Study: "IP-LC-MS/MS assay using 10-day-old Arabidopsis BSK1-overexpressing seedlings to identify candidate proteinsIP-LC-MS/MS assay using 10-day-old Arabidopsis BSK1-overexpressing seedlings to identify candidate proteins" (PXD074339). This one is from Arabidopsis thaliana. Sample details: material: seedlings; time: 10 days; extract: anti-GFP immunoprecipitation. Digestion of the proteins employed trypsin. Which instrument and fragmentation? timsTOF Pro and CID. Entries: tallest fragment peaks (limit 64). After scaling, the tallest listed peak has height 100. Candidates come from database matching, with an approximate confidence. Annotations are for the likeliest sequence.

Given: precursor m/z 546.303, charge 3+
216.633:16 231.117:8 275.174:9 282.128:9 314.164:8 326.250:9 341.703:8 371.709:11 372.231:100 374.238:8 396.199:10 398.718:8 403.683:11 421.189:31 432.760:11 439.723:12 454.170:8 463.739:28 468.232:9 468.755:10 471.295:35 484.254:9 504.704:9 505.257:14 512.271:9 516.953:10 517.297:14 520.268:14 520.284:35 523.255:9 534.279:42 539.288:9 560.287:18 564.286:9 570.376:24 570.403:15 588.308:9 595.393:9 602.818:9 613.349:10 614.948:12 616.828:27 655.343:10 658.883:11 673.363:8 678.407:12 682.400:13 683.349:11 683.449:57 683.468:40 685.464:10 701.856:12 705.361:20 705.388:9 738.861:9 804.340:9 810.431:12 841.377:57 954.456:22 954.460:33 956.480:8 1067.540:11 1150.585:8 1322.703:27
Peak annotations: 275.174 [y3], 372.231 [y4], 471.295 [y5], 570.376 [y6], 683.449 [y7], 678.407 [y13++], 517.297 [y15+++], 841.377 [b8], 421.189 [b8++], 954.456 [b9], 1067.540 [b10], 534.279 [b10++], 520.268 [b5-H2O], 673.363 [b13-NH3++], 326.250 [LLV internal]
Candidate: SGHKQGDMLLVVPAGK, probability 0.90
Modified residues: none
Elemental formula: C71H121N21O21S
Calculated monoisotopic mass: 1635.8767 Da
Intensity explained: 41%
Bond coverage: 8 of 15
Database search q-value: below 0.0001
Observed mass: 1635.887 Da
Order not fixed by the main ion series: G2-H3, K4-M8, A14-K16